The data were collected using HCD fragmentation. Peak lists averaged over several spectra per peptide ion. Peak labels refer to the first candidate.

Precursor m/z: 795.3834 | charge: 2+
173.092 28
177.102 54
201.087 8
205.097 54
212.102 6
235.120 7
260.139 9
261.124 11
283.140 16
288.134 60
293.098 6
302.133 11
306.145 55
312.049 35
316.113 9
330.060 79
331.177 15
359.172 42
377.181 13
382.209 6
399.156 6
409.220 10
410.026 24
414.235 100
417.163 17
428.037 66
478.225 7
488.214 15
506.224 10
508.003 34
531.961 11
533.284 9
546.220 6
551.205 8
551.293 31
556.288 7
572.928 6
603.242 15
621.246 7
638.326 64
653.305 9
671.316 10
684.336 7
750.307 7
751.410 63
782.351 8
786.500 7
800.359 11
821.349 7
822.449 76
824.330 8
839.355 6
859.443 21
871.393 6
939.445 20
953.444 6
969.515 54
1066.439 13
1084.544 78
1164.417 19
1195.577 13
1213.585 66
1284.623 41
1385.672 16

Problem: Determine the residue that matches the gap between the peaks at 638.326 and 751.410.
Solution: Gap: 113.084 | Match: leucine or isoleucine (L/I) | Residue mass: 113.084

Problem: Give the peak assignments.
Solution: y5 = 414.235 | y6 = 551.293 | y7 = 638.326 | y8 = 751.410 | y9 = 822.449 | y10 = 969.515 | y11 = 1084.544 | y12 = 1213.585 | y13 = 1284.623 | y14 = 1385.672 | b2 = 205.097 | b3 = 306.145 | b4 = 377.181 | b5 = 506.224 | b6 = 621.246 | b8 = 839.355 | y12-H2O = 1195.577 | y14-H2O(2+) = 684.336 | b3-H2O = 288.134 | b4-H2O = 359.172 | b5-H2O = 488.214 | b6-H2O = 603.242 | b7-H2O = 750.307 | b8-H2O = 821.349 | a2 = 177.102 | a5 = 478.225 | internal TA = 173.092 | internal AE = 201.087 | internal PGG = 212.102 | internal HP = 235.120 | internal PGGA = 283.140 | internal TAE = 302.133 | internal AED = 316.113 | internal ALSH = 409.220 | internal TAED = 417.163

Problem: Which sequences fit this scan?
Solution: GFTAEDFALSHPGGAL
Certainty: 99%
Not ruled out: nothing close

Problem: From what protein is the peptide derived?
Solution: Arabinose 5-phosphate isomerase KdsD (kdsD, P45395), residues 183 to 198.